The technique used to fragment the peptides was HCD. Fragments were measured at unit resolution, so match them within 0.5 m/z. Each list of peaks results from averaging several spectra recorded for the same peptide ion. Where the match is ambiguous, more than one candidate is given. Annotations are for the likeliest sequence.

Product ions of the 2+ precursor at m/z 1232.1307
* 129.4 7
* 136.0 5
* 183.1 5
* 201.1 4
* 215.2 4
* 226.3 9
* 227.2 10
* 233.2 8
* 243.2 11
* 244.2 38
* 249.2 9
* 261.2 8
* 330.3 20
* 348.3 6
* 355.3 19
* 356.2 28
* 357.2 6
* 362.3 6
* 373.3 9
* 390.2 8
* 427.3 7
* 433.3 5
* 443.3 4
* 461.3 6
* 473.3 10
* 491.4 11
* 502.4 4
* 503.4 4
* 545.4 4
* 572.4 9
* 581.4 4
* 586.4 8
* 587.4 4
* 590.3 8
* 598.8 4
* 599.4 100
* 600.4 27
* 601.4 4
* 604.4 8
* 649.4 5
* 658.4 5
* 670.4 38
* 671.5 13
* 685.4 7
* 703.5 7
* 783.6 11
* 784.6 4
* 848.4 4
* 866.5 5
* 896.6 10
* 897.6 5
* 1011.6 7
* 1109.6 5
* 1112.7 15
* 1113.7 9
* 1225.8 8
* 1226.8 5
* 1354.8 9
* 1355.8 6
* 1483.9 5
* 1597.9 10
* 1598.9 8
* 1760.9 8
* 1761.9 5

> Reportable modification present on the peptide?
No, none to report.

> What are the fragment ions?
b2-H2O 183.1; b2 201.1; y2-H2O 226.3; y2-NH3 227.2; y2 244.2; b3-H2O 330.3; b3 348.3; y3-H2O 355.3; y3-NH3 356.2; y3-NH3 M+1 357.2; y3 373.3; a4 433.3; b4-H2O 443.3; b4 461.3; y4 502.4; b5-H2O 572.4; y5-H2O 581.4; b5 590.3; y5 599.4; y5 M+1 600.4; y11-H2O++ 604.4; y6 670.4; y6 M+1 671.5; b6-H2O 685.4; b6 703.5; y7 783.6; y7 M+1 784.6; b7-H2O 848.4; b7 866.5; y8 896.6; y8 M+1 897.6; y9 1011.6; b9 1109.6; y10 1112.7; y10 M+1 1113.7; y11 1225.8; y11 M+1 1226.8; y12 1354.8; y12 M+1 1355.8; y13 1483.9; y14 1597.9; y14 M+1 1598.9; y15 1760.9; y15 M+1 1761.9

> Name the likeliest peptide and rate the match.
{"VTFLELYNEEITDLLAPEEPK": "high, 99%"}

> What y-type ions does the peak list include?
y2, y3, y4, y5, y6, y7, y8, y9, y10, y11, y12, y13, y14 and y15.

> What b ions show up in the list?
b2, b3, b4, b5, b6, b7 and b9.

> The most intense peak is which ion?
Peak at m/z 599.4, assigned y5: the last 5 residues (PEEPK), charge 1+.

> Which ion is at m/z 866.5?
The signal at m/z 866.5 corresponds to b7, namely the first 7 residues (VTFLELY), charge 1+.